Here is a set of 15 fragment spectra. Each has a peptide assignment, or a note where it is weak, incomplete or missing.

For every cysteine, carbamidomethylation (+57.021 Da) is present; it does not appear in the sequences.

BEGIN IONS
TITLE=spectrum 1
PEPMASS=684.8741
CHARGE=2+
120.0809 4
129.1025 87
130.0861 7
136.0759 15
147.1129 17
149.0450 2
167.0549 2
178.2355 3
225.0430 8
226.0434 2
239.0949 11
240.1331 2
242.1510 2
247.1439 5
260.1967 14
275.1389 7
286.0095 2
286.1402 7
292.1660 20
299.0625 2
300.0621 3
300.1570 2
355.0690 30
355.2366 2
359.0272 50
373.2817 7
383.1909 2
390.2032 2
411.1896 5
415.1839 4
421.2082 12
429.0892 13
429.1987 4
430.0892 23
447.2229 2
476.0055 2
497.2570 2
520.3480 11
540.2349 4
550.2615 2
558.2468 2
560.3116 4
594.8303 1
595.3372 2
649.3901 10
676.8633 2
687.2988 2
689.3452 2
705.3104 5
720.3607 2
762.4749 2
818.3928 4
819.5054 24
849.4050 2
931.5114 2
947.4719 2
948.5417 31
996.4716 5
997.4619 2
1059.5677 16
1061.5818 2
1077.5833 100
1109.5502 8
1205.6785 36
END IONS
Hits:
* YKEEGIEFLLK	0.99
Mods: none | Matched intensity: 67% | Cleavages seen: 10 of 10 | Protein: Ubiquitin-like modifier-activating enzyme ATG7 (LOC113503546, A0A7E5WKR8)
Fragment matches: 120.0809 -> imm(F), 129.1025 -> y1-H2O, 130.0861 -> y1-NH3, 136.0759 -> imm(Y), 147.1129 -> y1, 260.1967 -> y2, 275.1389 -> b2-NH3, 292.1660 -> b2, 300.1570 -> int EGI, 373.2817 -> y3, 390.2032 -> int IEF, 421.2082 -> b3, 429.1987 -> int EEGI, 447.2229 -> int GIEF, 520.3480 -> y4, 594.8303 -> y10-NH3 2+, 649.3901 -> y5, 720.3607 -> b6, 762.4749 -> y6, 819.5054 -> y7, 849.4050 -> b7, 931.5114 -> y8-NH3, 948.5417 -> y8, 996.4716 -> b8, 1059.5677 -> y9-H2O, 1077.5833 -> y9, 1109.5502 -> b9, 1205.6785 -> y10

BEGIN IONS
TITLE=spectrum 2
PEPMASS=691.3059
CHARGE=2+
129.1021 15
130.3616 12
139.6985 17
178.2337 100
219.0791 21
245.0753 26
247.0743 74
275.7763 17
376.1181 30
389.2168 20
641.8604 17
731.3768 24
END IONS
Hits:
* MDEFQDQVQNK	0.90
Mods: none | Matched intensity: 56% | Cleavages seen: 4 of 10
Fragment matches: 129.1021 -> y1-H2O, 219.0791 -> a2, 245.0753 -> int DE, 247.0743 -> b2, 376.1181 -> b3, 389.2168 -> y3, 731.3768 -> y6

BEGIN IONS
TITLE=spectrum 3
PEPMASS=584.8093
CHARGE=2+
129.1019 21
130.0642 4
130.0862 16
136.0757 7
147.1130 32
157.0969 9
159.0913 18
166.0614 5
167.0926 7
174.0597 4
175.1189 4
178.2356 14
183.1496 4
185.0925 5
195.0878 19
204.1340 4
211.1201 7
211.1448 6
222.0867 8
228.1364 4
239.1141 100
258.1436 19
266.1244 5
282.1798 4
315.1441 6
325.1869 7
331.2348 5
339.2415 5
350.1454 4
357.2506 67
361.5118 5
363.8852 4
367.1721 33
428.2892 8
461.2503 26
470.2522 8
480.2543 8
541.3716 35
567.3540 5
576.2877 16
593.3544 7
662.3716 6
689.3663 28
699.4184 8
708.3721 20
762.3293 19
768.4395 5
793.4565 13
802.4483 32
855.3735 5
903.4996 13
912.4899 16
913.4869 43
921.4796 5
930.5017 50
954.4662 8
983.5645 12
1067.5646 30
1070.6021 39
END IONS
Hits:
* THQILDWQK	0.99
Mods: none | Matched intensity: 55% | Cleavages seen: 6 of 8 | Protein: Programmed cell death protein 2 (LOC113495119, A0A7E5VML1)
Fragment matches: 129.1019 -> y1-H2O, 130.0862 -> y1-NH3, 147.1130 -> y1, 159.0913 -> imm(W), 211.1201 -> a2, 239.1141 -> b2, 258.1436 -> y2-NH3, 266.1244 -> int HQ, 315.1441 -> int WQ, 350.1454 -> b3-NH3, 367.1721 -> b3, 461.2503 -> y3, 480.2543 -> b4, 689.3663 -> y5, 708.3721 -> b6, 802.4483 -> y6, 912.4899 -> y7-H2O, 913.4869 -> y7-NH3, 930.5017 -> y7, 1067.5646 -> y8

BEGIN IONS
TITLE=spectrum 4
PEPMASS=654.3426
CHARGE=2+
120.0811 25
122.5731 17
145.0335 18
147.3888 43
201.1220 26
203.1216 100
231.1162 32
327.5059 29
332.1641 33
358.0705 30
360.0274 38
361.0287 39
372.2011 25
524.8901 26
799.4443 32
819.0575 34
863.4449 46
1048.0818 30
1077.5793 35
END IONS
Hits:
* MVTLPMDILM[+15.9949]K	0.60
* MVTLPM[+15.9949]DILMK	0.30
The doubt is over which residue is modified.
Fragment matches (best match): 203.1216 -> a2, 231.1162 -> b2, 332.1641 -> b3, 863.4449 -> y7, 1077.5793 -> y9

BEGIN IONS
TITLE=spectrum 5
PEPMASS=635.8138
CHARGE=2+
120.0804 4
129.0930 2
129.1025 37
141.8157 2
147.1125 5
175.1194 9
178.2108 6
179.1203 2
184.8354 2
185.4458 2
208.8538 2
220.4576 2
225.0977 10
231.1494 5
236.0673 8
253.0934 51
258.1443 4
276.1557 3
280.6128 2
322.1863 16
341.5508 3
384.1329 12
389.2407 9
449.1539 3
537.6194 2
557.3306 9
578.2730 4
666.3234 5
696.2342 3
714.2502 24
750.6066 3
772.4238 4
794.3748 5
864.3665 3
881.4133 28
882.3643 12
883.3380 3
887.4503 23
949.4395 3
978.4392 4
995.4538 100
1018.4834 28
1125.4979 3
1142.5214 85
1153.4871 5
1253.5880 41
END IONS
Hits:
* KFNSQNTEFR	0.99
Mods: none | Matched intensity: 44% | Cleavages seen: 7 of 9 | Protein: Pentatricopeptide repeat-containing protein 2, mitochondrial-like (LOC113504744, A0A7E5WRQ0)
Fragment matches: 120.0804 -> imm(F), 175.1194 -> y1, 322.1863 -> y2, 666.3234 -> y5, 794.3748 -> y6, 881.4133 -> y7, 949.4395 -> b8, 978.4392 -> y8-NH3, 995.4538 -> y8, 1125.4979 -> y9-NH3, 1142.5214 -> y9

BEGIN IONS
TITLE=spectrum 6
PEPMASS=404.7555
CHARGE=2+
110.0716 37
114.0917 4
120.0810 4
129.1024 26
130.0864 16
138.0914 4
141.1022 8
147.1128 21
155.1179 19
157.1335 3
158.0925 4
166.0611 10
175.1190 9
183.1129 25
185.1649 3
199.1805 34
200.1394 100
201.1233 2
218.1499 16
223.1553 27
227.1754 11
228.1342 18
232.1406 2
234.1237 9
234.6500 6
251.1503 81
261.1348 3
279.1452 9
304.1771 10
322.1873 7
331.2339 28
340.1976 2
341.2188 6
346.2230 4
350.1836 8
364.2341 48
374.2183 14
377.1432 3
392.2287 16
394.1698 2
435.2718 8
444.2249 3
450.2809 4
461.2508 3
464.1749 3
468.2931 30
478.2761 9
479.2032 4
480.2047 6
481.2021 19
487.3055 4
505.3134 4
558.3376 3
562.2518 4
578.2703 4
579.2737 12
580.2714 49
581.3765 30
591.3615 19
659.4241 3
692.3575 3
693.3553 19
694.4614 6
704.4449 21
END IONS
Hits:
* NLIHIAK	0.90
Mods: none | Matched intensity: 47% | Cleavages seen: 6 of 6 | Protein: GDP-fucose protein O-fucosyltransferase 2 (LOC118278882, A0A9R0ERP7)
Fragment matches: 110.0716 -> imm(H), 129.1024 -> y1-H2O, 130.0864 -> y1-NH3, 147.1128 -> y1, 200.1394 -> a2, 201.1233 -> y2-NH3, 218.1499 -> y2, 228.1342 -> b2, 234.6500 -> y4 2+, 322.1873 -> int HIA, 331.2339 -> y3, 341.2188 -> b3, 364.2341 -> int LIH, 435.2718 -> int IHIA, 450.2809 -> y4-H2O, 461.2508 -> b4-NH3, 468.2931 -> y4, 478.2761 -> b4, 581.3765 -> y5, 591.3615 -> b5, 694.4614 -> y6

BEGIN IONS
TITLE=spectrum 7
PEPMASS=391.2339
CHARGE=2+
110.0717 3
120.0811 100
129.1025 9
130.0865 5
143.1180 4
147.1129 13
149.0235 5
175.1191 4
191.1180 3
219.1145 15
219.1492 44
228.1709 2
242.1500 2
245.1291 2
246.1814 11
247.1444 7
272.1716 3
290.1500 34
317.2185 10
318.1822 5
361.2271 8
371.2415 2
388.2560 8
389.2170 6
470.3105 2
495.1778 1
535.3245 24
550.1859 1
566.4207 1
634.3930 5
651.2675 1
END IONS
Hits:
* FVFAAVK	0.95
Mods: none | Matched intensity: 89% | Cleavages seen: 6 of 6
Fragment matches: 120.0811 -> imm(F), 129.1025 -> y1-H2O, 130.0865 -> y1-NH3, 147.1129 -> y1, 191.1180 -> int FA-CO, 219.1145 -> int FA, 219.1492 -> a2, 228.1709 -> y2-H2O, 242.1500 -> int AAV, 246.1814 -> y2, 247.1444 -> b2, 290.1500 -> int FAA, 317.2185 -> y3, 318.1822 -> int VFA, 388.2560 -> y4, 389.2170 -> int VFAA, 535.3245 -> y5, 634.3930 -> y6

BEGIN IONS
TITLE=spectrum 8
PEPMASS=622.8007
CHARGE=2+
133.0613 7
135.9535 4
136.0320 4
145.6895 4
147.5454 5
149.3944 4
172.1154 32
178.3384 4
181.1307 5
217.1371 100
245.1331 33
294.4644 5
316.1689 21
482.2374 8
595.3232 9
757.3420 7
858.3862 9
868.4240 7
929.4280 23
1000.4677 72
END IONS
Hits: not identified

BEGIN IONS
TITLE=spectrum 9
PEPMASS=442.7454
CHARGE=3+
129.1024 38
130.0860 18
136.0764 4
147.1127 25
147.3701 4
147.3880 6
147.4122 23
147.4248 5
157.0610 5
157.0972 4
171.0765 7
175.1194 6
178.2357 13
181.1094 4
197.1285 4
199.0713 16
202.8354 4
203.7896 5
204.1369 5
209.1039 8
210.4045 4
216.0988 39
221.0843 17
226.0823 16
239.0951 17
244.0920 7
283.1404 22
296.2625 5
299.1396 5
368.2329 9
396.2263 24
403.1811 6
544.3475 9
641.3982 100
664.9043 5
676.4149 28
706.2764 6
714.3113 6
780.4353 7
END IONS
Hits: no peptide assigned

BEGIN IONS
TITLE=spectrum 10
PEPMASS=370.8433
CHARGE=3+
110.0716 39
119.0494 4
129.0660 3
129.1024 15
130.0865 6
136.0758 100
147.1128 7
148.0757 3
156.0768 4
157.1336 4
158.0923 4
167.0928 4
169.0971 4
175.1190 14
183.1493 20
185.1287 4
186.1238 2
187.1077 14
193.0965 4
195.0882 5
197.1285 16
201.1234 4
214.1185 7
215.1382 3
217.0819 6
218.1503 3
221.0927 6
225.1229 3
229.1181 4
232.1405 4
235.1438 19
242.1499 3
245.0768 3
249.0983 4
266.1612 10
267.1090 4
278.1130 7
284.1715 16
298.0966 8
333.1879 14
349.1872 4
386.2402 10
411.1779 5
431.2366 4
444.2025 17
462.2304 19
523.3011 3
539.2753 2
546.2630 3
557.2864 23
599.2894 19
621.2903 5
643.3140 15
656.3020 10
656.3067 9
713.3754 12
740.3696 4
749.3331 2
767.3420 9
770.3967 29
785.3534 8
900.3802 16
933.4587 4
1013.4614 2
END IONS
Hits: unknown

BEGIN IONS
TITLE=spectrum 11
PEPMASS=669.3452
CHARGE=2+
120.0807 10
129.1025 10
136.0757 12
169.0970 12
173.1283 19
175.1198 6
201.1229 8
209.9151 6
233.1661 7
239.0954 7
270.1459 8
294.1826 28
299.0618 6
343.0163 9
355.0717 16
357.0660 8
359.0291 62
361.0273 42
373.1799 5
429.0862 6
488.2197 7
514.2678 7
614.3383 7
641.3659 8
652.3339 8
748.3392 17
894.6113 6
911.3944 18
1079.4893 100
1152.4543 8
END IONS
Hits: unidentified

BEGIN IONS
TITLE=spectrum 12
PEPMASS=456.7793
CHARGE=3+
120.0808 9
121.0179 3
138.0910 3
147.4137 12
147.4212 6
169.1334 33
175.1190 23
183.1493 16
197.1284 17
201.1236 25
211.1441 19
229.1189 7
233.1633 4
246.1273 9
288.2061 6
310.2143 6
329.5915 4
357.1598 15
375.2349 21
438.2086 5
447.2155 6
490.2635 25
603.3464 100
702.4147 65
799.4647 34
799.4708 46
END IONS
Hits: unknown

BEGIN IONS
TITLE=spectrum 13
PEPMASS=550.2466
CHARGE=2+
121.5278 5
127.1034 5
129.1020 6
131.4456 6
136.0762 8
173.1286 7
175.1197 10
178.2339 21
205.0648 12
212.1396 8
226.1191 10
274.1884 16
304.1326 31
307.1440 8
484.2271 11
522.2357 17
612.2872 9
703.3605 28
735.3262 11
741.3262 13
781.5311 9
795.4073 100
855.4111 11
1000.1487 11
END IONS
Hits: none found

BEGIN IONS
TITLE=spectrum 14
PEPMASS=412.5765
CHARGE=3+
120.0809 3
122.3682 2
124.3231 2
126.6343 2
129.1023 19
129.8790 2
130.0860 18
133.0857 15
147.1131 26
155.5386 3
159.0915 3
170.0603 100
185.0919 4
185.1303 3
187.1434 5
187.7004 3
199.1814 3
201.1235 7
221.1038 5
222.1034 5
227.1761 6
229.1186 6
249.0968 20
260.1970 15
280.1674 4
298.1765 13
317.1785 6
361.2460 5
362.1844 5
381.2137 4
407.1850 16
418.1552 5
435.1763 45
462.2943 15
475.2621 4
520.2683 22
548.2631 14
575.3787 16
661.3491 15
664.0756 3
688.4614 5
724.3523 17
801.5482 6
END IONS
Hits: none found

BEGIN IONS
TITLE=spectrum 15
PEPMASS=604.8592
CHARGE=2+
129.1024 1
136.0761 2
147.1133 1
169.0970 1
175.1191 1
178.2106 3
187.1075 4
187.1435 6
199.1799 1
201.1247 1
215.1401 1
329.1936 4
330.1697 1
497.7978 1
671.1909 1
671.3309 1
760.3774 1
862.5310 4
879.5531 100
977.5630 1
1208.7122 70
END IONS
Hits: no peptide assigned

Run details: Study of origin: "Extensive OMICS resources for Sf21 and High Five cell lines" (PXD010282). Species listed for the study: Spodoptera frugiperda and Trichoplusia ni. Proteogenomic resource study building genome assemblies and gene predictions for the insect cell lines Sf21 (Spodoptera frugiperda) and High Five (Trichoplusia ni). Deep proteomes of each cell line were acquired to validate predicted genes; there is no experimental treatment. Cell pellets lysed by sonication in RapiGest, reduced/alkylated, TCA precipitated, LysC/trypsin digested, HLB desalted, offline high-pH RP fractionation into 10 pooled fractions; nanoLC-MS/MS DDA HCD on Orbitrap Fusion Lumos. The protease used was trypsin. Note that fragments of known charge are reported as if singly charged.